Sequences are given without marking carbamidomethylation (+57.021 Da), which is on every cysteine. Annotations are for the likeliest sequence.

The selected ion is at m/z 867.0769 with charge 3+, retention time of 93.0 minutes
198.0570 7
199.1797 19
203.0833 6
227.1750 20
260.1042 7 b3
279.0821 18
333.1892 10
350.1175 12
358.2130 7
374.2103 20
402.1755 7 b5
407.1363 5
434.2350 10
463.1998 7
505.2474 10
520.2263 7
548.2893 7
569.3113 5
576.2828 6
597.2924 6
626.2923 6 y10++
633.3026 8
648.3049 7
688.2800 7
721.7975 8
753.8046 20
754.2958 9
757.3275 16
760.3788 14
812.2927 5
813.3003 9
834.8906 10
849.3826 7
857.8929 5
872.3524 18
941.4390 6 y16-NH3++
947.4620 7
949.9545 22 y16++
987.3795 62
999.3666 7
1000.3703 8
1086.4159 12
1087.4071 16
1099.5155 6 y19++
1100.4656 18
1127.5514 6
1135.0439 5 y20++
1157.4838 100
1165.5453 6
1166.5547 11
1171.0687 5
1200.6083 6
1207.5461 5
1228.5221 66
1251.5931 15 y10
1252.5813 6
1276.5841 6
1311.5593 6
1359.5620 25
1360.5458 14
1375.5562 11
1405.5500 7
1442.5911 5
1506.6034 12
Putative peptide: AGMAAIADPHGQLDPNTMYQELQK 60% or something unlisted 40%
Probably mixed in: LLM[Oxidation]MAGIDDCYTSAR [z=2] - b2 227.18, b3 374.21, y4 434.24, b4 505.25, b5 576.28, y5 597.29, b6 633.30, y6 757.33, y7 872.35, y8 987.38, y9 1100.47, y10 1157.48, y11 1228.52, y12 1359.56

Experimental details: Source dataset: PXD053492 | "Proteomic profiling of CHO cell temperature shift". The sample material stems from Cricetulus griseus. Conditions of this sample: strain: CHO-K1 (monoclonal antibody producing); material: cells; medium: SFM-II; treatment: temperature shift to 31 °C. Proteins were cut into peptides with trypsin. Fragment spectra were generated by HCD and measured on Orbitrap Eclipse.